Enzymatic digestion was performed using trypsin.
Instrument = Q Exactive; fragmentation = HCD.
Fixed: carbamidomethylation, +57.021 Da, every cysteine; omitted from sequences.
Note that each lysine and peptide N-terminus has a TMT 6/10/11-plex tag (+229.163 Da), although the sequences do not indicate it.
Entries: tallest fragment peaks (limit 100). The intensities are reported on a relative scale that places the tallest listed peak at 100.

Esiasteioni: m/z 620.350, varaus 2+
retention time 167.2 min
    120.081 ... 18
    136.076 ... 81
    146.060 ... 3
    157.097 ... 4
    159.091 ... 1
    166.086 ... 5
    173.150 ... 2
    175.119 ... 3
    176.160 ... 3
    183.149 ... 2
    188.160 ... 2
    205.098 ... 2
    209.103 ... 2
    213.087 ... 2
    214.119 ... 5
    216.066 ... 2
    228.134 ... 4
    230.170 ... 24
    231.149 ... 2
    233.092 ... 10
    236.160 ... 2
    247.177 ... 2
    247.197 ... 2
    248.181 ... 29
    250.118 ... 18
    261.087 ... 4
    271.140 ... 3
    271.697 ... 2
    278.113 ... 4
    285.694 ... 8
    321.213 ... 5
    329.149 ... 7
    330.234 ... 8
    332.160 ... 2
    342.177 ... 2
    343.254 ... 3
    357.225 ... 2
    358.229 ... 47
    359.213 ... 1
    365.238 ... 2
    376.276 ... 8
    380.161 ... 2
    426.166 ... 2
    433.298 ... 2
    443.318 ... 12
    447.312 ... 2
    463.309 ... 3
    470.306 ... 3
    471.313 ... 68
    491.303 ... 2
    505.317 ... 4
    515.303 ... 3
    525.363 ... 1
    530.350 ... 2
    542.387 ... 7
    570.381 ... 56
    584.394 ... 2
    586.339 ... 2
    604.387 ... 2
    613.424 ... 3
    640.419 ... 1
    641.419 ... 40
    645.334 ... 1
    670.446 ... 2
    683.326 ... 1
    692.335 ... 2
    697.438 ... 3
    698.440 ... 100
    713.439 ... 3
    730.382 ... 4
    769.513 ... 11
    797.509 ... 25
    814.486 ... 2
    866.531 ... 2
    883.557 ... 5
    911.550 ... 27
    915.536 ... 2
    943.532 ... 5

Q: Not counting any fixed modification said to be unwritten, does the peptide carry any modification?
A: No, none to report.

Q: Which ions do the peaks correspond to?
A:
- y1 +F, 166.086
- y2 +Y, 329.149
- b1 +Q, 358.229
- b2 +I, 471.313
- b3 +V, 570.381
- b4 +A, 641.419
- b5 +G, 698.440
- b6 +V, 797.509
- b7 +N, 911.550
- y3-NH3, 426.166
- a1, 330.234
- a2, 443.318
- a3, 542.387
- a4, 613.424
- a5, 670.446
- a6, 769.513
- a7, 883.557
- GV internal, 157.097
- VN internal, 214.119
- VAG internal, 228.134
- NY-CO internal, 250.118
- GVN internal, 271.140
- NY internal, 278.113
- AGVN internal, 342.177
- Imm-F, 120.081
- Imm-Y, 136.076
- tag ion, 230.170

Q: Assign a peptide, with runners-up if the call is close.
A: QIVAGVNYF, probability 99%

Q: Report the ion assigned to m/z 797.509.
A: It is b6 at m/z 797.509: the first 6 residues (QIVAGV), charge 1+.

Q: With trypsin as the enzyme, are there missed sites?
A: It has none.

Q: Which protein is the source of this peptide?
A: Cystatin-C (CST3, P01034), residues 81 to 89.

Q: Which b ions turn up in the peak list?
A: b1, b2, b3, b4, b5, b6 and b7.